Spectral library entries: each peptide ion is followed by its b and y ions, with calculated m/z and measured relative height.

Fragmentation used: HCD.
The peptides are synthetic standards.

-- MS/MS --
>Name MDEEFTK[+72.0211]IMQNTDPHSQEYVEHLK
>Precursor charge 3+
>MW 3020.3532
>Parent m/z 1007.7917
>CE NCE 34
m/z	Relative intensity	label
147.113	237	y1
247.075	452	b2
260.197	186	y2
376.117	420	b3
397.256	260	y3
505.160	158	b4
526.298	129	y4
625.367	82	y5
635.315	126	y10^2
683.841	485	y11^2
788.430	158	y6
848.900	85	y14^2
978.449	260	y16^2
1034.991	138	y17^2
1045.531	112	y8
1132.563	390	y9
1185.573	128	y19^2
1269.622	147	y10
1366.675	1000	y11
1481.702	81	y12
1582.750	104	y13

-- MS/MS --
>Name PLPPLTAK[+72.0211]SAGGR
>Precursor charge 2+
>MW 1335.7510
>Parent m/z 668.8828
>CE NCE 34
m/z	Relative intensity	label
175.119	161	y1
211.144	130	b2
232.140	16	y2
289.162	11	y3
308.197	39	b3
360.199	11	y4
447.231	39	y5
515.288	140	y10^2
563.814	1000	y11^2
647.347	30	y6
718.384	64	y7
819.432	187	y8
932.516	99	y9
1029.569	261	y10
1126.621	174	y11

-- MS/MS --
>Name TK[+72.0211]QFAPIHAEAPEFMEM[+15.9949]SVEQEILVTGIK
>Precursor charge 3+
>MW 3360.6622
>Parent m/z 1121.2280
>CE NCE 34
m/z	Relative intensity	label
147.113	441	y1
159.113	119	y3^2
260.197	108	y2
302.171	798	b2
317.218	362	y3
418.266	1000	y4
430.230	520	b3
517.334	472	y5
577.298	116	b4
630.419	519	y6
648.335	190	b5
743.503	245	y7
746.875	122	b13^2
820.409	87	b14^2
872.545	207	y8
935.470	98	y16^2
950.451	91	b16^2
995.531	192	b8
1000.604	381	y9
1048.518	98	y18^2
1066.568	130	b9
1129.646	644	y10
1195.611	356	b10
1228.715	256	y11
1266.648	686	b11
1315.747	390	y12
1366.633	113	b23^2
1462.782	205	y13
1492.743	191	b13
1591.825	94	y14
1639.812	124	b14
1770.852	100	b15

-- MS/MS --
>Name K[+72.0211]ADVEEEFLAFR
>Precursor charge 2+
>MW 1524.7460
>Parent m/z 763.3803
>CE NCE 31
m/z	Relative intensity	label
175.119	1000	y1
272.160	376	b2
322.187	188	y2
387.187	328	b3
437.195	23	b7^2
486.256	96	b4
506.309	102	y4
615.298	32	b5
653.377	146	y5
663.322	5	y11^2
676.324	47	b11^2
782.420	122	y6
873.384	6	b7
911.462	75	y7
1040.505	228	y8

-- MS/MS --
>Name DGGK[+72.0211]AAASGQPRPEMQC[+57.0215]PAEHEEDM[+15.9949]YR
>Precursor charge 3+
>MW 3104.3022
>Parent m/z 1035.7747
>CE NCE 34
m/z	Relative intensity	label
173.056	226	b2
175.119	1000	y1
230.077	156	b3
338.182	151	y2
430.193	518	b4
485.218	208	y3
501.230	311	b5
643.305	213	b7
646.764	292	y10^2
1292.521	258	y10

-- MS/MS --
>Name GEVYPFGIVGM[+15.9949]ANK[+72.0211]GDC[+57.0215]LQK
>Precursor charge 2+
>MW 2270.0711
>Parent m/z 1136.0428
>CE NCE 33
m/z	Relative intensity	label
147.113	153	y1
187.071	833	b2
275.171	146	y2
286.140	1000	b3
720.334	140	y6
750.346	92	b7
962.498	112	b9
1062.990	354	b19^2

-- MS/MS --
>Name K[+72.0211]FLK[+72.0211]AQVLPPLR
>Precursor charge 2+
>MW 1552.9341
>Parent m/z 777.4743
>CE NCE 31
m/z	Relative intensity	label
175.119	610	y1
288.203	604	y2
348.192	427	b2
461.276	235	b3
480.282	23	b7^2
482.309	1000	y4
585.350	13	b9^2
595.393	221	y5
690.419	4	b11^2
694.461	197	y6
732.429	79	b5
822.520	199	y7
860.488	50	b6
893.557	416	y8
959.556	55	b7
1072.640	40	b8
1093.673	260	y9
1169.693	2	b9
1206.757	194	y10
1266.746	230	b10
1353.825	32	y11